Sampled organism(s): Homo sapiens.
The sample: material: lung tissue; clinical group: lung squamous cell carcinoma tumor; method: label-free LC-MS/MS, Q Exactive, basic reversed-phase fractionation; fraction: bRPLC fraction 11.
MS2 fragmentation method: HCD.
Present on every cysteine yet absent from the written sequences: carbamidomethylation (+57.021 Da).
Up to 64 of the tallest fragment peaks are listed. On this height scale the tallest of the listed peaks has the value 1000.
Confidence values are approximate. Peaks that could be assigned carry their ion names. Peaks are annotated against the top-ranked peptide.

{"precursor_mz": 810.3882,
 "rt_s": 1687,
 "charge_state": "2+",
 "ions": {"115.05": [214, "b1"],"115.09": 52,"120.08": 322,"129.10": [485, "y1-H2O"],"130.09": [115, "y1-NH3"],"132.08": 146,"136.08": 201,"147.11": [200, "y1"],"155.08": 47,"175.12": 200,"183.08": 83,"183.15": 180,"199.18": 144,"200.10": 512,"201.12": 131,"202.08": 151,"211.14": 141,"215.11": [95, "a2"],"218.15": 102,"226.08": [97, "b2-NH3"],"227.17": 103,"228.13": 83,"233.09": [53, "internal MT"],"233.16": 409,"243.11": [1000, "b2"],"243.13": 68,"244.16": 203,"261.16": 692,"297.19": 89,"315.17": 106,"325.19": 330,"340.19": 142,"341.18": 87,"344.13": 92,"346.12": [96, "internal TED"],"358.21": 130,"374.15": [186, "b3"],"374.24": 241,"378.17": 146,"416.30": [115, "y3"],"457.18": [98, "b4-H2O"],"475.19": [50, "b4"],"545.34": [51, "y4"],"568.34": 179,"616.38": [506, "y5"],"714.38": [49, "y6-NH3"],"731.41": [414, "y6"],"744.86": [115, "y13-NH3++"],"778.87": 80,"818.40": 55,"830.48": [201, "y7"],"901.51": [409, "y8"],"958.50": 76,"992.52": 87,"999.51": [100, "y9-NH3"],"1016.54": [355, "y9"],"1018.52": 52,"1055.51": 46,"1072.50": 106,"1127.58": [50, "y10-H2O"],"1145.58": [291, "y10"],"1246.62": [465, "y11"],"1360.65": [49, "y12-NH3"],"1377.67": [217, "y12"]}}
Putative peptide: (carb)-AQMTEDAVDAERLK (confidence 99%)
Modifications: carbamylation on the N-terminus; Elemental formula: C65H110N20O26S; Precursor mass error: -0.1 ppm; Cleavages seen: 12 of 13; Species: Homo sapiens; Observed mass: 1618.762 Da